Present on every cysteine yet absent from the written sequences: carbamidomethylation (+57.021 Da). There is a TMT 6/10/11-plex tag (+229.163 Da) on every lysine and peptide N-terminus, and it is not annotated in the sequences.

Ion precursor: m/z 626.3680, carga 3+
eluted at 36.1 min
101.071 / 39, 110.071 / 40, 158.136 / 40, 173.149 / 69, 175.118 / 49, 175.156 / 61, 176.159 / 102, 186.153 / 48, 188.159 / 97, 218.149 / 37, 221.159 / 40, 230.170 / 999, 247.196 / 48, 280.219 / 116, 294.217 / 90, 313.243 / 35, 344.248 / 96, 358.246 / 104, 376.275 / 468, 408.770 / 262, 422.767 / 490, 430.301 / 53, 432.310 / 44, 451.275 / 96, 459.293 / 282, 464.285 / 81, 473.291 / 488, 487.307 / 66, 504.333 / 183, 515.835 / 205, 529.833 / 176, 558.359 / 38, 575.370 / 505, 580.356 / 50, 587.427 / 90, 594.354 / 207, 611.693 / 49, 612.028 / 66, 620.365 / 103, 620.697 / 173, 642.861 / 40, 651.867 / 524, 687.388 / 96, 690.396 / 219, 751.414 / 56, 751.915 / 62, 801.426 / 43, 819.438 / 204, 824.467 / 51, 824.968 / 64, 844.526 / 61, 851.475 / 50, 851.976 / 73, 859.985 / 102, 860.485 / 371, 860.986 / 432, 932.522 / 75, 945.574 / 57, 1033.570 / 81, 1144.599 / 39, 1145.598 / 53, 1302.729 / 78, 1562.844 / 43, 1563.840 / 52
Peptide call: KQETIEDAQK
Conf.: 99%
Other candidates: none found
Chemical formula: C73[13C]12H144N17[15N]3O26; Precursor mass error: -2.8 ppm; Explained intensity: 65%; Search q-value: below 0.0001; From protein: Caspase-8 (Casp8, O89110); Protein positions: 34-43; Order not fixed by the main ion series: none
Ions assigned: 376.275 = y_1 | 504.333 = y_2 | 575.370 = y_3 | 690.396 = y_4 | 819.438 = y_5 | 932.522 = y_6 | 1033.570 = y_7 | 587.427 = b_1 | 294.217 = b_1^2 | 358.246 = b_2^2 | 844.526 = b_3 | 422.767 = b_3^2 | 945.574 = b_4 | 473.291 = b_4^2 | 529.833 = b_5^2 | 594.354 = b_6^2 | 1302.729 = b_7 | 651.867 = b_7^2 | 687.388 = b_8^2 | 751.414 = b_9^2 | 487.307 = y_2-NH3 | 801.426 = y_5-H2O | 1144.599 = y_8-H2O | 464.285 = b_4-H2O^2 | 642.861 = b_7-H2O^2 | 620.365 = precursor-H2O^3 | 620.697 = precursor-NH3^3 | 101.071 = imm Q | 230.170 = cleaved tag | 751.915 = b_9^2 M+1 | 1145.598 = y_8-H2O M+1

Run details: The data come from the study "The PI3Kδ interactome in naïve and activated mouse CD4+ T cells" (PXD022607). The sample material stems from Mus musculus. Digestion: trypsin. Fragmentation was carried out by HCD, with Q Exactive Plus as the instrument.